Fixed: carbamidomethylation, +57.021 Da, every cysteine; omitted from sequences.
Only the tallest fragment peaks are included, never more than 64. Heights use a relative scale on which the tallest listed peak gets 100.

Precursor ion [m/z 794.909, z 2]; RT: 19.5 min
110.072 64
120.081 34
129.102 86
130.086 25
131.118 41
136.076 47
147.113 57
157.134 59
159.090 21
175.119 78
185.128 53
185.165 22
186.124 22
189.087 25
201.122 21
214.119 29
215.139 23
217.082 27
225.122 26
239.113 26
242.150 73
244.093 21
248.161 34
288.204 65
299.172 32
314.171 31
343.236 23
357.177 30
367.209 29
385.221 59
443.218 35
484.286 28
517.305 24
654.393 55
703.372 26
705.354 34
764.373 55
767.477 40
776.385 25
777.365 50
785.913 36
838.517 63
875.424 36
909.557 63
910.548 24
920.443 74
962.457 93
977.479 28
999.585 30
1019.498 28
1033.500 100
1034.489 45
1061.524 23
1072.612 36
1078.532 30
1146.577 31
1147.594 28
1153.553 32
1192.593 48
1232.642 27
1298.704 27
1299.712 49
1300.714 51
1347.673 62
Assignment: LQDCYAALGIVHTK
How sure: 99%
Runners-up: none found
Modifications: only the fixed ones; Share of listed intensity explained: 36%; Bonds covered: 11 of 13; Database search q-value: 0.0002; From protein: GTP pyrophosphokinase (VC_2451, H9L4Q9); Taxon: Vibrio cholerae; Residues whose order the peaks leave open: L1-Q2, G9-I10
Annotation:
110.072	imm(H)
129.102	y1-H2O+
130.086	y1-NH3+
136.076	imm(Y)
147.113	y1+
225.122	b2-NH3+
242.150	b2+
248.161	y2+
357.177	b3+
367.209	y3-H2O+
385.221	y3+
484.286	y4+
654.393	y6+
767.477	y7+
785.913	precursor-H2O++
838.517	y8+
909.557	y9+
1072.612	y10+
1232.642	y11+
1347.673	y12+

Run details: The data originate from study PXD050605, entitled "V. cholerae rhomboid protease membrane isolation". The sample derives from Vibrio cholerae O1 biovar El Tor str. N16961. Recorded for this sample: strain: N16961; material: membrane fraction; fraction: gel band 10. For digestion, trypsin was used. Instrument = Orbitrap Fusion Lumos.